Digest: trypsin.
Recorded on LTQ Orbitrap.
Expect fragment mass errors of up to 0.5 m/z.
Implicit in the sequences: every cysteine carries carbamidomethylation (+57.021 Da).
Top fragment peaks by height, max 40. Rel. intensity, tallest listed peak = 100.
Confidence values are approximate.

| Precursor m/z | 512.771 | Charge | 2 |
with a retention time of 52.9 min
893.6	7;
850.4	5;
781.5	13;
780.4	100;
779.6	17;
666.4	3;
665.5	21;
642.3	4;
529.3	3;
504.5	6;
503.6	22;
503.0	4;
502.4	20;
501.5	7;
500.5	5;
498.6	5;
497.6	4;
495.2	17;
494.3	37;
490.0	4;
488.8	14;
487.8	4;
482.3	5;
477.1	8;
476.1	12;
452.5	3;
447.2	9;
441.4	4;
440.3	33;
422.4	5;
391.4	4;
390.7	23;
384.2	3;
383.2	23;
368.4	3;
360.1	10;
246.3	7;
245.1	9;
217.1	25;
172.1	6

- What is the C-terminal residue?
  R (arginine).

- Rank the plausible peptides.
  #1 MIDYLHAR[+6.0201] (99%)

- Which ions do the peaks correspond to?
  780.4 [y6] | 217.1 [a2] | 390.7 [y6++] | 503.6 [prec-H2O++] | 665.5 [y5] | 502.4 [y4] | 781.5 [y6 M+1] | 360.1 [b3] | 245.1 [b2] | 447.2 [y7++] | 893.6 [y7] | 666.4 [y5 M+1]